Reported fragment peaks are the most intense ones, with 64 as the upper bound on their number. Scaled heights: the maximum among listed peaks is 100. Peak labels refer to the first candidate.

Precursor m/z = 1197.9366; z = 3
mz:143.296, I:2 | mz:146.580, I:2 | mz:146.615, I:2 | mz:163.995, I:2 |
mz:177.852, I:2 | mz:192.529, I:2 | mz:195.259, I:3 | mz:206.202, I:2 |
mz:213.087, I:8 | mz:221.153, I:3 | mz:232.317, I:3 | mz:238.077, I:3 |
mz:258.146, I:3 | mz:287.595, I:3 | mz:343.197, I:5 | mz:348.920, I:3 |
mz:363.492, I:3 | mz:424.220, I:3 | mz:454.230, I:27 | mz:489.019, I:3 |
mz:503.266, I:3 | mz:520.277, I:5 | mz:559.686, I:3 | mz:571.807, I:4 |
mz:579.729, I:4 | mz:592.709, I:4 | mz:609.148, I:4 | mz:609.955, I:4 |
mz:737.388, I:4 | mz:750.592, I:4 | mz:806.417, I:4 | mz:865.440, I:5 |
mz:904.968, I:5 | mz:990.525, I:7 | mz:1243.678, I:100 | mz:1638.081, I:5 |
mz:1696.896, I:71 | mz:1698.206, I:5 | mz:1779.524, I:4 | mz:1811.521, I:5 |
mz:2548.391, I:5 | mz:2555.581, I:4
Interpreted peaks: {"y12": 1243.68, "y16": 1696.90, "int(PDLQ)": 454.23, "int(PD)": 213.09, "y9": 990.53, "y4": 520.28, "a3": 343.20, "b8-18": 865.44, "y7": 806.42, "b4-18": 424.22, "y2-18": 258.15}
Candidate peptides: {"ELQAQEALQNGQLSGGDGVPDLQPGVLASQAMIEK": "low"}

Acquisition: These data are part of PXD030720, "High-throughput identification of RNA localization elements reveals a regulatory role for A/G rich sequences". Biological source: Mus musculus. Experimental condition: material: RNA pull-down eluate from differentiated neuronal cell lysate; extract: desthiobiotinylated RNA affinity purification. Proteolysis was carried out with trypsin. Instrument of acquisition: Q Exactive HF. Peaks come from MaxQuant's processed lists, in which most multiply charged fragments are given as 1+.